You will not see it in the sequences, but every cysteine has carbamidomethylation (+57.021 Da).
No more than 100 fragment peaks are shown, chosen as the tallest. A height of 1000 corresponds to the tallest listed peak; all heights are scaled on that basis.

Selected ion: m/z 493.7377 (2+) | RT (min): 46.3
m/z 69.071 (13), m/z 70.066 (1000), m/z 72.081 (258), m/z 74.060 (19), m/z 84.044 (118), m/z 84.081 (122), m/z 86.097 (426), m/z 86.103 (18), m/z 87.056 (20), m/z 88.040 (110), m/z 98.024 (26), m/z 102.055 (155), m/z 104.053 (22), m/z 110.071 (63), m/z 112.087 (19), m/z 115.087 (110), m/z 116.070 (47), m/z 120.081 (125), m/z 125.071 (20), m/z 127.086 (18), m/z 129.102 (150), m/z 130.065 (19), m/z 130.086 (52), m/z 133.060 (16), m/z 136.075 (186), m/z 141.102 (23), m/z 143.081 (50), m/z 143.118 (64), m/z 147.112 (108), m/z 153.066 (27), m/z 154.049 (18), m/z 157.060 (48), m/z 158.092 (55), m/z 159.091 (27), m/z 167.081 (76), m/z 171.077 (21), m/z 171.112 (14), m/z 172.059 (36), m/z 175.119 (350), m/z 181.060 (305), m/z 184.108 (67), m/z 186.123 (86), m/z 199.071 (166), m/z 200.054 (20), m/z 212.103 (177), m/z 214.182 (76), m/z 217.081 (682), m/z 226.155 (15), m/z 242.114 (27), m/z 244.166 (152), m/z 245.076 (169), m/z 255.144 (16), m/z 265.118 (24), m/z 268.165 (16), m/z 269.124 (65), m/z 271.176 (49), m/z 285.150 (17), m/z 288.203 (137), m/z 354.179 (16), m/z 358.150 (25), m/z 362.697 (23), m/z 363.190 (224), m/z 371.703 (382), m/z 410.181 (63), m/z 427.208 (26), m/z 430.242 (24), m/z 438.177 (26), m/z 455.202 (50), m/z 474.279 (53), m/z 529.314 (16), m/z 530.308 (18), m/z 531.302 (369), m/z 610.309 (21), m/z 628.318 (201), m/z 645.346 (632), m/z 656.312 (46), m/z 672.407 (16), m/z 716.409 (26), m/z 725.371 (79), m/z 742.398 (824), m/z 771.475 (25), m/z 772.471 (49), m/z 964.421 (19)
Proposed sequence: DEPNGWIR
Match confidence: 0.99
Modified residues: none; Calculated mass: 985.4617 Da; Precursor error: -0.9 ppm; Intensity explained: 68%; Source protein: Asl1-like glycosyl hydrolase catalytic domain-containing protein (DPMN_048443, A0A9D4DA12); Protein's organism: Dreissena polymorpha; Neutral mass: 985.461 Da
Assignments:
70.066	imm. P
84.044	imm. E-H2O
86.097	imm. L/I
87.056	imm. N
88.040	a1+
102.055	imm. E
112.087	imm. R-NH3
158.092	y1-NH3+
159.091	imm. W
175.119	y1+
184.108	int. PN-CO
212.103	int. PN
217.081	a2+
245.076	b2+
269.124	int. PNG
271.176	y2-NH3+
288.203	y2+
358.150	int. NGW
363.190	y6-NH3++
371.703	y6++
455.202	int. PNGW
474.279	y3+
531.302	y4+
628.318	y5-NH3+
645.346	y5+
725.371	y6-NH3+
742.398	y6+

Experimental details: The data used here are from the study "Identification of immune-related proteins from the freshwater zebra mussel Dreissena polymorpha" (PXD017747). The analysed material came from Dreissena polymorpha. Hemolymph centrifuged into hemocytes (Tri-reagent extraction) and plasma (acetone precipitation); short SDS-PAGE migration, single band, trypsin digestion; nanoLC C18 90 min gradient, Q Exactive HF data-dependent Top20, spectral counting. Protein digestion was performed with trypsin. Spectra from Q Exactive HF.